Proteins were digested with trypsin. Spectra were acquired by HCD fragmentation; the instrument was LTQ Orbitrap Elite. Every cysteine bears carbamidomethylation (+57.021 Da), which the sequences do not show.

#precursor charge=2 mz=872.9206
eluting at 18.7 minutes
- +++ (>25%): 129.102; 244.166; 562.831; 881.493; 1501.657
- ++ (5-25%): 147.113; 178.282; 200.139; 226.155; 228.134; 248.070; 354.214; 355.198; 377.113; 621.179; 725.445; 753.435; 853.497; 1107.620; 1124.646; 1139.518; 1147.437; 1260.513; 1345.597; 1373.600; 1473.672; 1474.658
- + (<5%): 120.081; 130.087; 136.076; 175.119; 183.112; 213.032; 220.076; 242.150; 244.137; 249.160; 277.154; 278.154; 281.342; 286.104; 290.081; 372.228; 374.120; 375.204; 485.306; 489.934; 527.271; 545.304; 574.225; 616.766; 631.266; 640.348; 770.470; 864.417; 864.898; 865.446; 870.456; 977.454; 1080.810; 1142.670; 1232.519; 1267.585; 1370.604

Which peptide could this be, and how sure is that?
SCEEDPRWSILQPK
Match confidence: 0.99

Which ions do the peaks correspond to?
129.102 y1-H2O | 130.087 y1-NH3 | 147.113 y1 | 220.076 a2 | 226.155 y2-H2O | 242.150 internal LQ | 244.166 y2 | 248.070 b2 | 290.081 internal CE | 354.214 y3-H2O | 355.198 y3-NH3 | 372.228 y3 | 374.120 internal EED | 377.113 b3 | 485.306 y4 | 527.271 internal PRWS | 562.831 y9^2 | 574.225 b9^2 | 621.179 b5 | 753.435 internal PRWSIL | 853.497 y7-H2O | 864.417 precursor-NH3^2 | 1107.620 y9-NH3 | 1124.646 y9 | 1147.437 b9 | 1260.513 b10 | 1373.600 b11 | 1473.672 a12 | 1501.657 b12

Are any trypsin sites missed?
No cut occurred after R7, so the count is 1.

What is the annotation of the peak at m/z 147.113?
The signal at m/z 147.113 is annotated y1: the last residue (K), charge 1+.

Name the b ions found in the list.
b2, b3, b5, b9, b10, b11 and b12.